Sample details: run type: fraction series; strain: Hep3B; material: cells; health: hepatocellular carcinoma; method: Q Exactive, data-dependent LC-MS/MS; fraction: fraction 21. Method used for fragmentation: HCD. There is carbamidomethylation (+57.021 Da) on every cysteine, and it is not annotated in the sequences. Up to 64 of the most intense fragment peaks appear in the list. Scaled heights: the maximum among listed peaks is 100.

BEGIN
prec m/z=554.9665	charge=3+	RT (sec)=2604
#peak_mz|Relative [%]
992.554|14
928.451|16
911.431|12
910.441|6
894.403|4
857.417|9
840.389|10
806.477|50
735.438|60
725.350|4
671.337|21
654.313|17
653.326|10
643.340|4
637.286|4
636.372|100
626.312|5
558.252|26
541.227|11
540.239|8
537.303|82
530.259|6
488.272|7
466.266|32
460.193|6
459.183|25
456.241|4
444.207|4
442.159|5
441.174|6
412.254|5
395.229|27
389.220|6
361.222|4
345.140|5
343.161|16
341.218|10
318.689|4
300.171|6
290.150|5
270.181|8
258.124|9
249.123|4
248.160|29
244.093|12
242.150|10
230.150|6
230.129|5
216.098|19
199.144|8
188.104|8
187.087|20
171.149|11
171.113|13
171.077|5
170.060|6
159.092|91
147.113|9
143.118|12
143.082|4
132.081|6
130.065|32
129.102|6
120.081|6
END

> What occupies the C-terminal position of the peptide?
Lysine (K).

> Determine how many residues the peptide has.
15 residues in total.

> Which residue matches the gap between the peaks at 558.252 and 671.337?
They sit 113.085 apart, and that matches leucine or isoleucine (L/I) (residue mass 113.084).

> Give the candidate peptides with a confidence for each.
NTNEVLWAVVAAFTK (very strong, 99%)

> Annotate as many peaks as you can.
147.113	y1
248.160	y2
395.229	y3
466.266	y4
537.303	y5
636.372	y6
318.689	y6++
735.438	y7
806.477	y8
992.554	y9
216.098	b2
459.183	b4
558.252	b5
671.337	b6
857.417	b7
928.451	b8
129.102	y1-H2O
230.150	y2-H2O
488.272	y9-NH3++
441.174	b4-H2O
442.159	b4-NH3
540.239	b5-H2O
541.227	b5-NH3
653.326	b6-H2O
654.313	b6-NH3
840.389	b7-NH3
910.441	b8-H2O
911.431	b8-NH3
188.104	a2
530.259	a5
643.340	a6
143.082	int(AA)
143.118	int(AV-CO)
171.113	int(AV)
171.149	int(VV-CO)
199.144	int(VV)
230.129	int(WA-CO)
242.150	int(VAA)
244.093	int(NE)
249.123	int(FT)
258.124	int(WA)
270.181	int(AVV)
290.150	int(AAF)
300.171	int(LW)
341.218	int(AVVA)
343.161	int(NEV)
345.140	int(TNE)
389.220	int(VAAF)
444.207	int(TNEV)
120.081	imm F
159.092	imm W